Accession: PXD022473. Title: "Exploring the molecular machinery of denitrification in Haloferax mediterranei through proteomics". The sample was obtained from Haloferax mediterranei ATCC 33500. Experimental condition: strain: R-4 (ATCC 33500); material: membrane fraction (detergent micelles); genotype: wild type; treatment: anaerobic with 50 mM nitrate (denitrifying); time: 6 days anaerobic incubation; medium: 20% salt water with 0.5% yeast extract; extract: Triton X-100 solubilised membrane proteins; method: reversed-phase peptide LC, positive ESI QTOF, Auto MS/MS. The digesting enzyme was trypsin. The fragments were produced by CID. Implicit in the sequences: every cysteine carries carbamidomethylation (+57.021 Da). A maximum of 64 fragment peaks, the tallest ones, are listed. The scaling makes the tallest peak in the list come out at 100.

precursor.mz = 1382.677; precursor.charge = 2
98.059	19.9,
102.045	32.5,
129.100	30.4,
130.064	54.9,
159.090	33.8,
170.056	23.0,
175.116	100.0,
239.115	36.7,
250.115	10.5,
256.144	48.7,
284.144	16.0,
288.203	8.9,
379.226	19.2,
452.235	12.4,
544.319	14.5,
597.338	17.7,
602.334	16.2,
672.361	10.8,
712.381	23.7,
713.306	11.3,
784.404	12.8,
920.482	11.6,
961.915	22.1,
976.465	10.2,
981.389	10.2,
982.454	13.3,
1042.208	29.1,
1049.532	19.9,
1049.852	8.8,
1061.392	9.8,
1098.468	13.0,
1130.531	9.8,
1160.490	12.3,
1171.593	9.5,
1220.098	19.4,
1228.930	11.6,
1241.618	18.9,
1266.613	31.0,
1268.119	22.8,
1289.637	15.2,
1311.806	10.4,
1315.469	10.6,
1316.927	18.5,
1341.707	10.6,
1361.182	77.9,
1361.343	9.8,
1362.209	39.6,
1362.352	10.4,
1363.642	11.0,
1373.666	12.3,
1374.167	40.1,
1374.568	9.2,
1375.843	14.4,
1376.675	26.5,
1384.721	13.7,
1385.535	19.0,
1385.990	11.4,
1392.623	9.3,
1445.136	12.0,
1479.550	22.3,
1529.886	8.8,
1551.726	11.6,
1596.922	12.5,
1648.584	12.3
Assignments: -
Peptide call: no confident match
Observed mass: 2763.339 Da